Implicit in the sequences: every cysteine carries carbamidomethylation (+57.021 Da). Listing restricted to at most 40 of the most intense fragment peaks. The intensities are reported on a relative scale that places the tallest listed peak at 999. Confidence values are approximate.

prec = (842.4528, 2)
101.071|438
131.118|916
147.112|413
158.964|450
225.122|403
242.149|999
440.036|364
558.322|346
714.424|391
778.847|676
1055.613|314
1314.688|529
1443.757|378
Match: LQQSGDELVRPGASVK
Probability: 0.90
Next best: none
Molecular formula: C71H122N22O25
Theoretical neutral mass: 1682.8951 Da
Mass error: -2.4 ppm
Cleavages seen: 6 of 15
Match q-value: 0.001
Neutral mass: 1682.891 Da
Residues the ladder does not order: L1-Q2, S4-D6, E7-V9, P11-V15
Assigned peaks:
m/z 101.07: Q immonium
m/z 147.11: y1
m/z 225.12: b2-NH3
m/z 242.15: b2
m/z 558.32: y6
m/z 714.42: y7
m/z 1055.61: y10
m/z 1314.69: y13

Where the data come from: Species of origin: Rattus norvegicus. Experimental condition: method: nanoLC-MS/MS, data-dependent acquisition, label-free. The sample was digested using trypsin.